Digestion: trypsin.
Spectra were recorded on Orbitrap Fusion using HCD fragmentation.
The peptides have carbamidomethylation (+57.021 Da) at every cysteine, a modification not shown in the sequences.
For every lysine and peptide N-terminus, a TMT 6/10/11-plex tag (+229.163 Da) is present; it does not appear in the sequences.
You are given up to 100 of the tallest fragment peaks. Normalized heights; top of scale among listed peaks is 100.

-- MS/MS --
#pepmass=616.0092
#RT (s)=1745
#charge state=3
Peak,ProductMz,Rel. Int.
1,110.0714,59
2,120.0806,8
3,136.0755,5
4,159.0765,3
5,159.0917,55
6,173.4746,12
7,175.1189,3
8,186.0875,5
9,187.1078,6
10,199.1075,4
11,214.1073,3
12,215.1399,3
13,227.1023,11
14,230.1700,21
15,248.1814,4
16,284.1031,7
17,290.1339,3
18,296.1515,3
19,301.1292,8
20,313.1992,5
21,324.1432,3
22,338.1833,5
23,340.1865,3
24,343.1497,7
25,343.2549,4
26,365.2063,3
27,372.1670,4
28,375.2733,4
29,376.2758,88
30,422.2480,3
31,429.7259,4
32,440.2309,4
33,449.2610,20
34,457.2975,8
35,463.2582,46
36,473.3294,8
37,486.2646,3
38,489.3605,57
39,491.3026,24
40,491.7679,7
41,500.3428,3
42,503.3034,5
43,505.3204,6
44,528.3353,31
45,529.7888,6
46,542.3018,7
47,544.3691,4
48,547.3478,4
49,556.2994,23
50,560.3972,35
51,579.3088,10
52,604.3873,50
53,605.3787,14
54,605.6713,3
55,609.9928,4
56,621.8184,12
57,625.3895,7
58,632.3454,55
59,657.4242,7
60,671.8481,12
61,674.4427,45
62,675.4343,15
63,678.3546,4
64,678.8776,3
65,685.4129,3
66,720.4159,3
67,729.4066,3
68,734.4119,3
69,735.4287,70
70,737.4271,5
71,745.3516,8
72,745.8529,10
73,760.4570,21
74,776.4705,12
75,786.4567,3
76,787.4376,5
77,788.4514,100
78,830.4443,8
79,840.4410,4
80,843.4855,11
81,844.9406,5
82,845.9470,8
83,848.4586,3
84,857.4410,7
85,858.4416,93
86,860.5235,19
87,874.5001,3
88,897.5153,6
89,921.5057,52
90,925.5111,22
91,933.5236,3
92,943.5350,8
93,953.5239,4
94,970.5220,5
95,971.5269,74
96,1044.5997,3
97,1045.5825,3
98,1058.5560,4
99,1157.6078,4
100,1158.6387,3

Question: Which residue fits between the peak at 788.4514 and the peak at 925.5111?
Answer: The two peaks differ by 137.0597; this matches histidine (H), residue mass 137.0589.

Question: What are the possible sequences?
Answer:
1. LNAPYHWMLDK [0.99]

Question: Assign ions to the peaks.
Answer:
  788.4514 b5
  376.2758 y1
  735.4287 y4
  110.0714 imm H
  159.0917 imm W
  921.5057 y5
  604.3873 y3
  463.2582 b6++
  528.3353 b3
  491.3026 y2
  556.2994 b7++
  925.5111 b6
  760.4570 a5
  230.1700 cleaved tag
  621.8184 b8++
  301.1292 internal YH
  457.2975 b2
  625.3895 b4
  897.5153 a6
  529.7888 y6++
  136.0755 imm Y
  186.0875 internal NA
  343.2549 b1
  678.3546 b9++
  440.2309 y8+++
  296.1515 internal HW-CO
  500.3428 a3
  324.1432 internal HW